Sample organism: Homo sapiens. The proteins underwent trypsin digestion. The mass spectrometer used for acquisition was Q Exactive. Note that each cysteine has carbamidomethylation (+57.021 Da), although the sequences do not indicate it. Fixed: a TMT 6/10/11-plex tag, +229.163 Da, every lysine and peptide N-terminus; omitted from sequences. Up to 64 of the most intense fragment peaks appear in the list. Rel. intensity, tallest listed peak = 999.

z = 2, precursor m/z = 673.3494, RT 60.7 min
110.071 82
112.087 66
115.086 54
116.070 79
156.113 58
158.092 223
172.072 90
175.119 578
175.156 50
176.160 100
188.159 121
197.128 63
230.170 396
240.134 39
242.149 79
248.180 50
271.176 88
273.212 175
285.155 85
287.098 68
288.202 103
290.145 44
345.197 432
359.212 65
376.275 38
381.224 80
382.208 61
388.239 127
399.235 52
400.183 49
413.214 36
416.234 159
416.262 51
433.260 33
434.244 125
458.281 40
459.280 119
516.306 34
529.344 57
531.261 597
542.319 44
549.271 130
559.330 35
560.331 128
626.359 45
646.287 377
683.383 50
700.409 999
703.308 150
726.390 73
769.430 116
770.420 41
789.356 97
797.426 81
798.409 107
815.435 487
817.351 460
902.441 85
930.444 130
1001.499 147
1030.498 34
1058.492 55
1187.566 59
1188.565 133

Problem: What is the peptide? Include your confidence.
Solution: DAN[Deamidated]N[Deamidated]GNLQLR
Reliability: confident, 99%

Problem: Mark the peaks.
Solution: {"y1+": 175.119, "y2+": 288.202, "y3+": 416.262, "y4+": 529.344, "y6+": 700.409, "y7+": 815.435, "y9+": 1001.499, "b1+": 345.197, "b2+": 416.234, "b3+": 531.261, "b4+": 646.287, "b5+": 703.308, "b6+": 817.351, "b8+": 1058.492, "y1-NH3+": 158.092, "y2-NH3+": 271.176, "y3-NH3+": 399.235, "y5-NH3+": 626.359, "y6-NH3+": 683.383, "y7-NH3+": 798.409, "a2+": 388.239, "a6+": 789.356, "a8+": 1030.498, "int. GN": 172.072, "int. LQ": 242.149, "int. GNL": 285.155, "int. N[Deamidated]GN": 287.098, "int. N[Deamidated]GNL": 400.183, "int. GNLQ": 413.214, "immonium R-NH3": 112.087, "tag ion": 230.170}

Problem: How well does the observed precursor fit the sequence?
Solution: The calculated m/z is 673.3491, so the error is +0.4 ppm.

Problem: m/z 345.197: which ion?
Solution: The ion b1+ gives the peak at m/z 345.197; it corresponds to the first residue (D), charge 1+.

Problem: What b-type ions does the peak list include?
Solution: b1, b2, b3, b4, b5, b6 and b8.

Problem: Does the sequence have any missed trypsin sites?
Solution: Zero missed sites.